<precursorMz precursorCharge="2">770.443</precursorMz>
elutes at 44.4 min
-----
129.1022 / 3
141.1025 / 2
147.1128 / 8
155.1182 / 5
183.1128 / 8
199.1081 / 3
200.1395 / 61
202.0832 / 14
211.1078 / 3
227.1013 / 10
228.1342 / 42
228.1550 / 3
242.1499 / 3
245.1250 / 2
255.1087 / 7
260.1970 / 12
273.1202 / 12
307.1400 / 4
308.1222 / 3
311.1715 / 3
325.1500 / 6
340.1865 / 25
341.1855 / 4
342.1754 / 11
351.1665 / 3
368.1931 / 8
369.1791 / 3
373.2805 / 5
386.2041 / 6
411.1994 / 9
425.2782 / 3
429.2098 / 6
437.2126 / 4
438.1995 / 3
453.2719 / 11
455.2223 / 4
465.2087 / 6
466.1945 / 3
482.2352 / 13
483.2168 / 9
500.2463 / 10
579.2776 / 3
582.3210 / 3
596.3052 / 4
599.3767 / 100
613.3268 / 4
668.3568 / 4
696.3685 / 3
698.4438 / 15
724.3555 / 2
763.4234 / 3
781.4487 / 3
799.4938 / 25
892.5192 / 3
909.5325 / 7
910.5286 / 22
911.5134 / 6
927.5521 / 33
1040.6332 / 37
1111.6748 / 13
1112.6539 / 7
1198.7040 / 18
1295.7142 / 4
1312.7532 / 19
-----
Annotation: 129.1022 = y1-H2O, 147.1128 = y1, 199.1081 = int(PE-CO), 200.1395 = a2, 202.0832 = int(NS), 211.1078 = b2-NH3, 227.1013 = int(PE), 228.1342 = b2, 242.1499 = int(IQ), 255.1087 = int(NSA-H2O), 260.1970 = y2, 273.1202 = int(NSA), 325.1500 = b3-NH3, 340.1865 = int(PEI), 342.1754 = b3, 373.2805 = y3, 386.2041 = int(LNSA), 411.1994 = b4-H2O, 429.2098 = b4, 453.2719 = int(PEII), 482.2352 = b5-H2O, 483.2168 = b5-NH3, 500.2463 = b5, 596.3052 = b6-NH3, 599.3767 = y5, 613.3268 = b6, 698.4438 = y6, 724.3555 = b7-NH3, 799.4938 = y7, 909.5325 = y8-H2O, 910.5286 = y8-NH3, 927.5521 = y8, 1040.6332 = y9, 1111.6748 = y10, 1198.7040 = y11, 1295.7142 = y12-NH3, 1312.7532 = y12
Ranked matches:
1. NLNSAIQTVPEIIK: 99%
Mods: none
Molecular formula: C68H118N18O22
Matched intensity: 85%
Backbone bonds with an ion: 11 of 13
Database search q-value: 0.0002
From protein: Glycolate oxidase, subunit GlcD (ANACAC_01353, B0MCR1)
Measured neutral mass: 1538.871 Da

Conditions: Species in the dataset: Anaerostipes caccae and Pseudoramibacter alactolyticus. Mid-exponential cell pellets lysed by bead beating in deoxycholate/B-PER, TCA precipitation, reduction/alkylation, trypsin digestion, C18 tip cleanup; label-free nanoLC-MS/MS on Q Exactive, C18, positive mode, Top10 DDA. Recorded for this sample: material: cells; time: mid-exponential phase. The peptides come from proteins digested with trypsin. MS/MS on Q Exactive, fragmentation by HCD.